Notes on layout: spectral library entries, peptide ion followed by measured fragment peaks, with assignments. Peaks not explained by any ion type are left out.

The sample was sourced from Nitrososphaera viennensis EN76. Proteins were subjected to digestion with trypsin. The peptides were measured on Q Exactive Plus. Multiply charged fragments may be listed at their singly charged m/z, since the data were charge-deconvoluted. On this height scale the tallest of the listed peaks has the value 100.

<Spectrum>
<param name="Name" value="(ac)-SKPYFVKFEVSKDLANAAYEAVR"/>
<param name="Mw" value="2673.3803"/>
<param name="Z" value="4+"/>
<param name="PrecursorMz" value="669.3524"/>
<moz>216.134 233.129 261.123 277.118 345.224 408.191 456.257 474.267 507.261 635.357 637.329 647.317 665.331 708.368 746.385 764.403 779.405 876.425 893.449 964.490 1077.572 1192.599 1337.696 1782.911</moz>
<RelativeIntensity>2 10 17 3 19 18 3 41 8 3 100 2 3 65 3 5 28 3 36 18 5 4 48 10</RelativeIntensity>
<ann>"internal-SK" "internal-PY-CO" "internal-PY" "internal-FE" "y3" "internal-PYF" "y4-H2O" "y4" "internal-PYFV" "internal-PYFVK" "y5" "b5-H2O" "b5" "y6" "b6-H2O" "b6" "y7" "y8-NH3" "y8" "y9" "y10" "y11" "b11-NH3" "y16"</ann>
</Spectrum>
Confidence: probable

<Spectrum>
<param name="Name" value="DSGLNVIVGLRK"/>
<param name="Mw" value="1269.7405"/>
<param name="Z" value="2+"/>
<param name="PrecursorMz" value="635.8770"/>
<moz>129.102 185.165 213.159 242.077 260.087 312.228 345.177 373.171 456.293 473.319 572.387 586.282 685.478 784.541 898.577</moz>
<RelativeIntensity>11 70 54 14 8 10 5 4 100 4 16 4 21 5 15</RelativeIntensity>
<ann>"y1-H2O" "internal-VI-CO" "internal-VI" "b3-H2O" "b3" "internal-VIV" "a4" "b4" "y4-NH3" "y4" "y5" "b6" "y6" "y7" "y8"</ann>
</Spectrum>
Confidence: confident

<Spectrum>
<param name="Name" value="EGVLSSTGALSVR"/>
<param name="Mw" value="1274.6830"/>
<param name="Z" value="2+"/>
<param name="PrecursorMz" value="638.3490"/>
<moz>102.055 175.119 187.071 286.141 602.369 703.411 790.442 877.468 990.554</moz>
<RelativeIntensity>30 23 24 24 18 24 41 100 66</RelativeIntensity>
<ann>"a1" "y1" "b2" "b3" "y6" "y7" "y8" "y9" "y10"</ann>
</Spectrum>
Confidence: confident

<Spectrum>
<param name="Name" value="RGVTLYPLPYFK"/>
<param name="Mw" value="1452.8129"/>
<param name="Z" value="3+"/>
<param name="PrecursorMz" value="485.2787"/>
<moz>120.081 129.102 136.076 147.113 183.150 211.144 233.129 261.123 294.182 396.235 408.191 414.245 457.245 471.256 499.334 527.330 554.296 662.399 667.376 690.392 764.432</moz>
<RelativeIntensity>5 6 100 2 13 5 6 11 12 3 5 9 4 2 26 49 40 9 4 18 14</RelativeIntensity>
<ann>"imm F" "y1-H2O" "imm Y" "y1" "internal-PL-CO" "internal-PL" "internal-YP-CO" "internal-YP" "y2" "b4-H2O" "internal-PYF" "b4" "y3" "internal-YPLP" "a5" "b5" "y4" "a6" "y5" "b6" "y6"</ann>
</Spectrum>
Confidence: confident